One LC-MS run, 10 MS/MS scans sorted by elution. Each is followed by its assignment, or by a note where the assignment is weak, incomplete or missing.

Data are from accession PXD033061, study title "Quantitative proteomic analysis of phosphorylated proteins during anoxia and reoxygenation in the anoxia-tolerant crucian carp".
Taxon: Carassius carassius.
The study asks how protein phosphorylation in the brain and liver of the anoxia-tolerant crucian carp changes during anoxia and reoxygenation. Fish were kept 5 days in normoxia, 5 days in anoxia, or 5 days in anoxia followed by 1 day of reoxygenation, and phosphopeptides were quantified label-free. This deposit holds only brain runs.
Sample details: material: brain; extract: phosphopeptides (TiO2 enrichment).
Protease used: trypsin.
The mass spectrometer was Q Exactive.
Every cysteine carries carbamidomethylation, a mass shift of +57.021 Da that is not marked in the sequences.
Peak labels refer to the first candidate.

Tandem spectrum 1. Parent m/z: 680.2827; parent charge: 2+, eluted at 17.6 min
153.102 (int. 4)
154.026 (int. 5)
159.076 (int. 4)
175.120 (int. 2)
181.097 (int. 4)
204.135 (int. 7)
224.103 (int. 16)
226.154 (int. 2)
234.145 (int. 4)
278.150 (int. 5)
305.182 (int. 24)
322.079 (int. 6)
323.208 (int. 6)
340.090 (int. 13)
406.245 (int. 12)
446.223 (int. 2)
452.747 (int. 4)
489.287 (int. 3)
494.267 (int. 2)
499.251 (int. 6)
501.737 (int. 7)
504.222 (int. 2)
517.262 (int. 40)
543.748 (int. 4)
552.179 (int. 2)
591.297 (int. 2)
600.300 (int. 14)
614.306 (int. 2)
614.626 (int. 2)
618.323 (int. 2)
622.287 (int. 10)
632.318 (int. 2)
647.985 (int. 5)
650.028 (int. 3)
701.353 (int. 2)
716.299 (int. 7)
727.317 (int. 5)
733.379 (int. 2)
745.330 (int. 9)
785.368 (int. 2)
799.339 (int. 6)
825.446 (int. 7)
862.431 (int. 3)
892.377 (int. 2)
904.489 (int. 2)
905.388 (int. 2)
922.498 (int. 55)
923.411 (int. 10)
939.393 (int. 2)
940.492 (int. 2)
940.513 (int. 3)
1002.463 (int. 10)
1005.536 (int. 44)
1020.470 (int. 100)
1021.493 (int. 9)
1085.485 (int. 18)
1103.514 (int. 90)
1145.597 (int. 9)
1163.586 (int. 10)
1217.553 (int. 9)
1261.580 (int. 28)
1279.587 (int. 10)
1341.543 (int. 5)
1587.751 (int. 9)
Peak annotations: y2+ +GK (204.135) | y3+ +T (305.182) | y5+ +PD (517.262) | y8+ +PKT[Phospho] (923.411) | y9+ +P (1020.470) | b2+ +GT (159.076) | b3+ +T[Phospho] (340.090) | y5-H2O+ (499.251) | y6-H3PO4+ (600.300) | y8-H3PO4+ (825.446) | y9-H3PO4+ (922.498) | y9-H2O+ (1002.463) | y9-H2O++ (501.737) | y10-H3PO4+ (1103.514) | b3-H2O+ (322.079) | b7-H3PO4+ (745.330) | int PK (226.154) | int PPK (323.208) | int T[Phospho]PPK (504.222) | int PPKT[Phospho]PD (716.299)
Peptide: GTT[Phospho]PPKT[Phospho]PDTGK
Confidence: strong
Error: -0.9 ppm | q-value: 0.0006

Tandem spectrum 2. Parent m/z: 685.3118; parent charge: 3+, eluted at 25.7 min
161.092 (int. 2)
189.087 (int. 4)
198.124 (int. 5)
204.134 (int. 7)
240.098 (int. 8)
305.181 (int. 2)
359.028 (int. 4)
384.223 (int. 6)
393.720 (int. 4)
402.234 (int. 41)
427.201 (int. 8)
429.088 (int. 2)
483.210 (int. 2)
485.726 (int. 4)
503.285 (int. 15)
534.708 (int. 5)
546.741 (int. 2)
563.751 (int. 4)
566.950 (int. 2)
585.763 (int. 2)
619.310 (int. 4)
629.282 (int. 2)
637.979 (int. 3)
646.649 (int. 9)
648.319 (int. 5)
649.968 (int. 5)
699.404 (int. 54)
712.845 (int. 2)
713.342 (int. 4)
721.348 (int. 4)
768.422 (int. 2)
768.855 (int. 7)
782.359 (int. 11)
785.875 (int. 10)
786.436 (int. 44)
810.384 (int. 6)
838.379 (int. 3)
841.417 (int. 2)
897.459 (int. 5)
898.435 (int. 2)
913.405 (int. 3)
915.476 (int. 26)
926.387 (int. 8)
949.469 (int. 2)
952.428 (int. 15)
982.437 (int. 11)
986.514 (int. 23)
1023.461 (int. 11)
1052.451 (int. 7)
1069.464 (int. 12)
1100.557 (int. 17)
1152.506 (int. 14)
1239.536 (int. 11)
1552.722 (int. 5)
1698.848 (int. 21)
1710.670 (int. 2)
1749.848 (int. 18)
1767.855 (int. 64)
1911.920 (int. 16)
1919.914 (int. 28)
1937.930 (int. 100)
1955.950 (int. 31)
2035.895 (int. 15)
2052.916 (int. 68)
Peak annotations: y2+ +GK (204.134) | y3+ +T (305.181) | y4+ +P (402.234) | y5+ +T (503.285) | y7+ +PV (699.404) | y8+ +S (786.436) | y8++ (393.720) | y9+ +E (915.476) | y10+ +A (986.514) | y11+ +N (1100.557) | y12++ +H (619.310) | y14++ +FG (721.348) | y15++ +E (785.875) | y16+ +K (1698.848) | y16+++ (566.950) | b2+ +ST (189.087) | b9++ (534.708) | y4-H2O+ (384.223) | y8-H2O+ (768.422) | y9-H2O+ (897.459) | y14-NH3++ (712.845) | y15-H2O+ (1552.722) | y16-NH3++ (841.417) | y17-H3PO4+ (1767.855) | b9-H3PO4++ (485.726) | b11-H3PO4++ (585.763) | b12-H3PO4++ (629.282) | a2+ (161.092)
Peptide: STS[Phospho]KEFGHNAESPVTPTGK
Confidence: moderate
Other contenders: S[Phospho]TSKEFGHNAESPVTPTGK, very weak; ST[Phospho]SKEFGHNAESPVTPTGK, very weak

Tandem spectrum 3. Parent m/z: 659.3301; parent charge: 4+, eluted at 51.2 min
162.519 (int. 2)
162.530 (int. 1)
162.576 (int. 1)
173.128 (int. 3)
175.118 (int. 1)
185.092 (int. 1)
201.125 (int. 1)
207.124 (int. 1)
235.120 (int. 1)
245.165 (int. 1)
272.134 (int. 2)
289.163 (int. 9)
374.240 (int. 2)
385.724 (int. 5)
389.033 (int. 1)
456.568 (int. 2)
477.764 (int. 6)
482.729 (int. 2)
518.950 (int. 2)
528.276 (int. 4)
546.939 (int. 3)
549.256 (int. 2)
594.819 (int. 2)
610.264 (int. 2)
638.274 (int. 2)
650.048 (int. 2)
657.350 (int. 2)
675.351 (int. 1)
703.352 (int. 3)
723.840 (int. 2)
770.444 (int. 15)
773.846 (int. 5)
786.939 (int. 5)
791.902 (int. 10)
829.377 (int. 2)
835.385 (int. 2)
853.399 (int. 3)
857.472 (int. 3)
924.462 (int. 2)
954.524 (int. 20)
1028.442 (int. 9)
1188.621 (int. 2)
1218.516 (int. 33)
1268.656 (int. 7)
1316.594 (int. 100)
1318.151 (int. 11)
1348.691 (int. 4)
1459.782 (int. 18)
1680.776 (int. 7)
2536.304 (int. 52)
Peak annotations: y3+ +NLK (374.240) | y7+ (770.444) | y7++ (385.724) | y8+ +S (857.472) | y9+ +P (954.524) | y9++ (477.764) | y11+ +PH (1188.621) | y11++ (594.819) | y14+ +TGL (1459.782) | y15++ +I (786.939) | b13++ (723.840) | b15+ +PH (1680.776) | b5-H3PO4+ (549.256) | b9-H3PO4++ (482.729) | b13-H3PO4+ (1348.691) | b15-H3PO4++ (791.902)
Peptide: RAHS[Phospho]DEASKITGLPHPSPAVENLK
Confidence: weak
Other contenders: RAHSDEAS[Phospho]KITGLPHPSPAVENLK, very weak

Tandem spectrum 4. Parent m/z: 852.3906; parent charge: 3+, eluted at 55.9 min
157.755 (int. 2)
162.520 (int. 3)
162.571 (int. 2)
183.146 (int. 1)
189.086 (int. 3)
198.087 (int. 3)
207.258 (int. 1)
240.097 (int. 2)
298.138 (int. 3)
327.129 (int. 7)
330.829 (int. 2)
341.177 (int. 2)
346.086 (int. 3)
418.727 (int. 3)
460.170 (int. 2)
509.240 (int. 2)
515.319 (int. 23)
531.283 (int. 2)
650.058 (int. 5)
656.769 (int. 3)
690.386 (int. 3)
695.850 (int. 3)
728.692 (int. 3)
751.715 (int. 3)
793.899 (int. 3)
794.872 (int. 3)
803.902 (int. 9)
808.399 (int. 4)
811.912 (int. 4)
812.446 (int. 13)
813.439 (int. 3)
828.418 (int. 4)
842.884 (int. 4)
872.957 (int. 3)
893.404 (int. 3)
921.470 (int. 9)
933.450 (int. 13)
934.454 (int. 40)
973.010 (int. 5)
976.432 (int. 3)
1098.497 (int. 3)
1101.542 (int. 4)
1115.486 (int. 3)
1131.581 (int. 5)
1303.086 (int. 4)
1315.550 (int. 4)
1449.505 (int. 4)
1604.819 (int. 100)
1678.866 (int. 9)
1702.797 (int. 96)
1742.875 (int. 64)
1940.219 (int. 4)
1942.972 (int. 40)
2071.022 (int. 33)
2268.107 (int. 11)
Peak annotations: y5+ (515.319) | y8+ +PAE (812.446) | y14++ (690.386) | y16++ +M[Oxidation]E (828.418) | y17+ +S (1742.875) | y18++ +V (921.470) | y19+ +T (1942.972) | b2+ +TS (189.086) | y17-CH4SO+ (1678.866) | int PAE (298.138)
Peptide: TSS[Phospho]QETVSM[Oxidation]EGSRPAVPAEPGTLK
Confidence: moderate
Other contenders: TSSQET[Phospho]VSM[Oxidation]EGSRPAVPAEPGTLK, very weak; TS[Phospho]SQETVSM[Oxidation]EGSRPAVPAEPGTLK, very weak

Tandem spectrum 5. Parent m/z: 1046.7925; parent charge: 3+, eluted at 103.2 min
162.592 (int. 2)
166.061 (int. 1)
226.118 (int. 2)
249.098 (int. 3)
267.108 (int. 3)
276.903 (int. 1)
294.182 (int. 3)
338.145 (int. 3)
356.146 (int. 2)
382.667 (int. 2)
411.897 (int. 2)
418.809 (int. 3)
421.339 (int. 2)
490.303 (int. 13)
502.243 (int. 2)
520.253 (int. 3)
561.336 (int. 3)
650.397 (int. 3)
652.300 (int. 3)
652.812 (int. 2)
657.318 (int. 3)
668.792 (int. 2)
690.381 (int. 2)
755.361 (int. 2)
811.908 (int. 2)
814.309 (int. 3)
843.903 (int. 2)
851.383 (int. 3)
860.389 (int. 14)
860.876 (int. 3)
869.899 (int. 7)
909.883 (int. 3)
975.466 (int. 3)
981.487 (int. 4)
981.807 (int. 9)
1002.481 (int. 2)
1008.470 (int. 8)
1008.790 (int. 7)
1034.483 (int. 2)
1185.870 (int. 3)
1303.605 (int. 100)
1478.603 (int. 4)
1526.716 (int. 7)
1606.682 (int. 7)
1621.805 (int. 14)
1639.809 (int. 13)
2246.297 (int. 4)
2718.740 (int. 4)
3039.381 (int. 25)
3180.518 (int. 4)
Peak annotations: y2+ +FK (294.182) | y4+ +PV (490.303) | y5+ +A (561.336) | y6+ +E (690.381) | y11+ (1303.605) | y11++ (652.300) | b2+ +EH (267.108) | b3+ +A (338.145) | b4++ +L (226.118) | b2-H2O+ (249.098) | b5-H3PO4+ (520.253) | b6-H3PO4+ (657.318) | b15-NH3++ (909.883) | int PEE (356.146)
Peptide: EHALS[Phospho]HIS[Phospho]DESLDKIPEEEEEAPVFK
Confidence: very weak
Other contenders: EHALS[Phospho]HISDES[Phospho]LDKIPEEEEEAPVFK, very weak; EHALSHIS[Phospho]DES[Phospho]LDKIPEEEEEAPVFK, very weak

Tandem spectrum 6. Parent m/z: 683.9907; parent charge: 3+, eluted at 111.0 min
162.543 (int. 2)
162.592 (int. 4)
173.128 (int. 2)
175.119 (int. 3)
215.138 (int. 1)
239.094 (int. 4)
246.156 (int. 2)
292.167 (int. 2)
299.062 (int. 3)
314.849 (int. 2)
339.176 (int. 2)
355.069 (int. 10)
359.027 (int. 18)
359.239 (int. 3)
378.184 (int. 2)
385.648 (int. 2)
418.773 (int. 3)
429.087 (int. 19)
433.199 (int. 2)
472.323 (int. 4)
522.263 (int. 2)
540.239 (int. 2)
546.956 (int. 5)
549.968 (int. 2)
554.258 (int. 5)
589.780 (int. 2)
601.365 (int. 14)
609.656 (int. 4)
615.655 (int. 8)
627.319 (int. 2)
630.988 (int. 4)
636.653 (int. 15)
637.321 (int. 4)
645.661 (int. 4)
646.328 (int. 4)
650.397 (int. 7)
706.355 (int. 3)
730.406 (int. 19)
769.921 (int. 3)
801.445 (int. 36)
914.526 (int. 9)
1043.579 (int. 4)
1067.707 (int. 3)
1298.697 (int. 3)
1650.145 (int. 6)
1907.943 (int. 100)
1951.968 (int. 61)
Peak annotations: y1+ +R (175.119) | y2+ +A (246.156) | y3+ +L (359.239) | y4+ +L (472.323) | y5+ +E (601.365) | y6+ +E (730.406) | y7+ +A (801.445) | y8+ +I (914.526) | y9+ +E (1043.579)
Peptide: TS[Phospho]M[Oxidation]DGKYKEIAEELLAR
Confidence: weak
Other contenders: T[Phospho]SM[Oxidation]DGKYKEIAEELLAR, very weak; TSM[Oxidation]DGKY[Phospho]KEIAEELLAR, very weak

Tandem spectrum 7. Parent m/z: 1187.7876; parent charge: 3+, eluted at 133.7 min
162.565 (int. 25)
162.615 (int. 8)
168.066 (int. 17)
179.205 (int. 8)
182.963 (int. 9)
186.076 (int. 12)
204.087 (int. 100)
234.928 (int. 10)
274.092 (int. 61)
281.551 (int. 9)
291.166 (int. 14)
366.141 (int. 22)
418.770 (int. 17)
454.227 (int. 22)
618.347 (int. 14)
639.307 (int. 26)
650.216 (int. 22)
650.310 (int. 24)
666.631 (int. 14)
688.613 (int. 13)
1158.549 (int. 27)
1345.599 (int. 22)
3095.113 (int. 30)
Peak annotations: y3+ +SGK (291.166) | y4+ +Y (454.227) | y6+ +GQ (639.307) | y11+ (1158.549)
Peptide: KDDS[Phospho]DDS[Phospho]LVDYGEGGDGQFNEDGSFIGQYSGK
Confidence: very weak
Other contenders: KDDSDDS[Phospho]LVDY[Phospho]GEGGDGQFNEDGSFIGQYSGK, very weak; KDDS[Phospho]DDSLVDY[Phospho]GEGGDGQFNEDGSFIGQYSGK, very weak

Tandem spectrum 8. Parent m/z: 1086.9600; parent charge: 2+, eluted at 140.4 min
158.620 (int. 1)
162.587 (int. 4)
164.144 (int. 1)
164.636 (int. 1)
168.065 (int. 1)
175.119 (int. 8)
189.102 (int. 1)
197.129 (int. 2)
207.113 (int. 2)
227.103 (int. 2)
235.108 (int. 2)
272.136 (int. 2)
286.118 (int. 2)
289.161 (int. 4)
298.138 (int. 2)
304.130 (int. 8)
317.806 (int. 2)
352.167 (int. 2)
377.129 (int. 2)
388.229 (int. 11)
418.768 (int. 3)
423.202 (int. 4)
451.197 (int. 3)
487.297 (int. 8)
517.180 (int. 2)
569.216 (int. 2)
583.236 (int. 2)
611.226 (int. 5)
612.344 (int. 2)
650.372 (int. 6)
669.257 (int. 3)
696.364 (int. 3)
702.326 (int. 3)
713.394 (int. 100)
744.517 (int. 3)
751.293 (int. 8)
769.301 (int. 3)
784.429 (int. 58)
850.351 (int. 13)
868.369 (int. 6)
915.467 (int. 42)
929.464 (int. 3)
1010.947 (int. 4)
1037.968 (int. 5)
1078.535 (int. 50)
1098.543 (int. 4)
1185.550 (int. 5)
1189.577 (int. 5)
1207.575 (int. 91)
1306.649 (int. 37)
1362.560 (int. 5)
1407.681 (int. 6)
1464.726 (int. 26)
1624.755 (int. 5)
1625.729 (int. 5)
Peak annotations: y1+ +R (175.119) | y2+ +N (289.161) | y3+ +V (388.229) | y4+ +V (487.297) | y6+ +PE (713.394) | y7+ +A (784.429) | y8+ +M (915.467) | y9+ +Y (1078.535) | y10+ +E (1207.575) | y11+ +V (1306.649) | y12+ +T (1407.681) | y13+ +G (1464.726) | y14+ +C (1624.755) | b2+ +AY (235.108) | y2-NH3+ (272.136) | y6-NH3+ (696.364) | y10-H2O+ (1189.577) | b3-H3PO4+ (304.130) | b4-H3PO4+ (451.197) | b5-H3PO4+ (611.226) | b7-H3PO4+ (769.301) | b8-H3PO4+ (868.369) | b12-H3PO4+ (1362.560) | a2+ (207.113) | precursor-H3PO4++ (1037.968) | int PE (227.103) | int APE (298.138)
Peptide: AYS[Phospho]FCGTVEYMAPEVVNR
Confidence: very strong
Error: -0.1 ppm | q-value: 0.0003

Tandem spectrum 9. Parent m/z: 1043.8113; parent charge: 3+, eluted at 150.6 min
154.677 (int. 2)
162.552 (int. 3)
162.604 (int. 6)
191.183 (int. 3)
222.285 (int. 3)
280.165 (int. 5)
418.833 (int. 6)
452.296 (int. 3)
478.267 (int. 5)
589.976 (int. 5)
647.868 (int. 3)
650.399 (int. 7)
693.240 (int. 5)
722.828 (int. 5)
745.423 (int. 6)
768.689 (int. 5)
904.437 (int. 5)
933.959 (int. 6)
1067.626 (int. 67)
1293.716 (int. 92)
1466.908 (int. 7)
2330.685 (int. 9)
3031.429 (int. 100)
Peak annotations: y4+ (478.267) | y7+ +PVA (745.423) | y10+ +PPK (1067.626) | y12+ +PE (1293.716)
Peptide: DDLS[Phospho]DRS[Phospho]DDGFVLAGLPEPPKPVAPSFK
Confidence: weak

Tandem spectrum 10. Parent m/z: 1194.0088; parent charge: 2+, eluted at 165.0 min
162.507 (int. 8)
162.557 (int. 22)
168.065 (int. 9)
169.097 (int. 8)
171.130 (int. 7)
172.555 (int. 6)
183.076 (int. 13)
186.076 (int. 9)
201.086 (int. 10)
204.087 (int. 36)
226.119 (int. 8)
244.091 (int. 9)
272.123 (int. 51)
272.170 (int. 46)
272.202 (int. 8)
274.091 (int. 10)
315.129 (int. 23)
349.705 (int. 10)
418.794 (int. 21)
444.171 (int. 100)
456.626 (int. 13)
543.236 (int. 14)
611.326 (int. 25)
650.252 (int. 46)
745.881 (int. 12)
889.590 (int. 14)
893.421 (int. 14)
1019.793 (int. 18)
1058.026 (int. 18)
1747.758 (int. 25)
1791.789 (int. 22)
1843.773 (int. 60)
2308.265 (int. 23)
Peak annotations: y2+ +PR (272.170) | y5+ +PNQ (611.326) | b2+ +[Acetyl]-SA (201.086) | b3+ +A (272.123) | b5+ +GD (444.171) | b6+ +V (543.236) | b2-H2O+ (183.076) | int AGD (244.091) | int AAGD (315.129)
Peptide: [Acetyl]-SAAGDVPAFFQNMGSSS[Phospho]PNQPR
Confidence: weak
Other contenders: [Acetyl]-SAAGDVPAFFQNMGS[Phospho]SSPNQPR, very weak; [Acetyl]-SAAGDVPAFFQNMGSS[Phospho]SPNQPR, very weak